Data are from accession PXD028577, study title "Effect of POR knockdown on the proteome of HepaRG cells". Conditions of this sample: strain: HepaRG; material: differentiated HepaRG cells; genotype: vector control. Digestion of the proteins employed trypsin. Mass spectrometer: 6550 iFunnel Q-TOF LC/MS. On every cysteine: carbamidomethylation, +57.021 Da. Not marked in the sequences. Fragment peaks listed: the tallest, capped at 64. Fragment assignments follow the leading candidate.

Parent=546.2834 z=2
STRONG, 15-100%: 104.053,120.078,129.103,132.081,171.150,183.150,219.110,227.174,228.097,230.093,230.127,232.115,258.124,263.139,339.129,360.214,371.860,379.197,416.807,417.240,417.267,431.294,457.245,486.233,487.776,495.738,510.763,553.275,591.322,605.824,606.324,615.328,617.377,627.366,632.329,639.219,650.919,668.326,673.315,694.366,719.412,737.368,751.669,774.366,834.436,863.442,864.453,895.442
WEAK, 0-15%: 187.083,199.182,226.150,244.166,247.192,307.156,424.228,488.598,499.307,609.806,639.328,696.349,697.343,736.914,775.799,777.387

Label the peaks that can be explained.
379.20 [y3 +TMK], 606.32 [y6 +GVA], 719.41 [y7 +I], 360.21 [y7^2+], 834.44 [y8 +D], 510.76 [y9^2+ +W], 258.12 [b2 +AW], 486.23 [b4 +DI], 129.10 [y1-H2O], 230.13 [a2], 104.05 [immonium M]

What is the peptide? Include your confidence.
AWDIGVATMK [98%]